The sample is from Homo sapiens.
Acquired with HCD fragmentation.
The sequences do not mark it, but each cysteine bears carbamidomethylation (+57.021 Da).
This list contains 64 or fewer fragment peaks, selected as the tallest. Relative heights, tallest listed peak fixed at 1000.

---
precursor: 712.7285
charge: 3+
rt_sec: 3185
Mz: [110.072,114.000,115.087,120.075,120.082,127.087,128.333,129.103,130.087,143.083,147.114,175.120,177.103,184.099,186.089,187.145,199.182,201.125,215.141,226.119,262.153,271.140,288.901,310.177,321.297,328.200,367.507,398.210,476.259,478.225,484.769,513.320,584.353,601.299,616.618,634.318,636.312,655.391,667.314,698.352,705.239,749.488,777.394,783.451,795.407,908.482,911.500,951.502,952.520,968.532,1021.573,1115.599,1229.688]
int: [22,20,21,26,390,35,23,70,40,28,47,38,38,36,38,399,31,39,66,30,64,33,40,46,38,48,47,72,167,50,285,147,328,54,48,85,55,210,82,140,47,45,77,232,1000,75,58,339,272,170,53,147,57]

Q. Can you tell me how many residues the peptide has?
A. Residue count: 20.

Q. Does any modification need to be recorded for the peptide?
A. None to report.

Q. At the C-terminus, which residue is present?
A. Residue: lysine (K).

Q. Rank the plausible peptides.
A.
1. RTLAAAAQQGFLLPPGFSYK, 99%

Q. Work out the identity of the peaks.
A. 115.087 = internal-AA-CO; 120.082 = immonium F; 129.103 = y1-H2O; 130.087 = y1-NH3; 143.083 = internal-AA; 147.114 = y1; 186.089 = internal-QG; 187.145 = internal-TL-CO; 215.141 = internal-TL; 271.140 = internal-AAQ; 310.177 = y2; 328.200 = b7++; 398.210 = y7++; 476.259 = b10-NH3++; 484.769 = b10++; 513.320 = b5; 584.353 = b6; 601.299 = y5; 655.391 = b7; 698.352 = y6; 777.394 = y7-H2O; 783.451 = b8; 795.407 = y7; 908.482 = y8; 911.500 = b9; 951.502 = b10-NH3; 968.532 = b10; 1021.573 = y9; 1115.599 = b11

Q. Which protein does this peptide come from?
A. Transcription factor SOX-5 (SOX5, P35711), residues 288 to 307.

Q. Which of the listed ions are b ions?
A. b5, b6, b7, b8, b9, b10 and b11.